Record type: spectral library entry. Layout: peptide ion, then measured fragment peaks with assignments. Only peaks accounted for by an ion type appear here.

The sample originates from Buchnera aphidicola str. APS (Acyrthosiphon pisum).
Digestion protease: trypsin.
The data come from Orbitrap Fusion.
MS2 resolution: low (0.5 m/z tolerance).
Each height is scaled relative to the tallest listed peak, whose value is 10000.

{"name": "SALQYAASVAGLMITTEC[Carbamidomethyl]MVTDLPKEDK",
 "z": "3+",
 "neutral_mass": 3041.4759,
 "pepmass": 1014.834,
 "peaks": [[131.13, 2908, "a2"], [159.12, 2387, "b2"], [272.15, 5896, "b3"], [373.16, 2545, "y3-H2O"], [400.23, 4025, "b4"], [545.26, 2592, "b5-H2O"], [563.33, 2757, "b5"], [616.28, 10000, "y5"], [617.30, 4356, "y5 isotope"], [729.42, 4535, "y6"], [789.90, 3168, "b16++"], [945.52, 5057, "y8"], [956.23, 2619, "y16++"], [1041.15, 5465, "y18++"], [1076.77, 6099, "y19++"], [1126.42, 3314, "y20++"], [1169.84, 2879, "y21++"], [1205.02, 2941, "y22++ or b23-H2O++"], [1213.99, 2429, "b23++"], [1240.84, 8569, "y23++"], [1322.35, 5757, "y24++"]]}
Reliability: near certain, 99%